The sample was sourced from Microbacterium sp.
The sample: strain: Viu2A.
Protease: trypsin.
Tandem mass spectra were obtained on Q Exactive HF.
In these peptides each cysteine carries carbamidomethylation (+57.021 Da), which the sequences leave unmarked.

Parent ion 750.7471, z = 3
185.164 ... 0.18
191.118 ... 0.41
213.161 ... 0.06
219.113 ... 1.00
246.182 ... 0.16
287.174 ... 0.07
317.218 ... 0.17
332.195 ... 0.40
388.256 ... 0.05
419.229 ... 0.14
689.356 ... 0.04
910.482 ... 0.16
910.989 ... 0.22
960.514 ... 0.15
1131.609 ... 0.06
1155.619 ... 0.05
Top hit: FAIVSSTSVARPLAGGANYAAVK
Confidence: fairly high, 90%
Chemical formula: C101H164N28O30
Calculated mass: 2249.2168 Da
Mass error: +1.2 ppm
Explained intensity: 86%
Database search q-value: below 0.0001
Measured neutral mass: 2249.219 Da
Peak annotations: 185.164 int IV-CO, 191.118 a2, 213.161 int IV, 219.113 b2, 246.182 y2, 317.218 y3, 332.195 b3, 388.256 y4, 910.482 y19^2, 910.989 y19^2 M+1, 1131.609 y12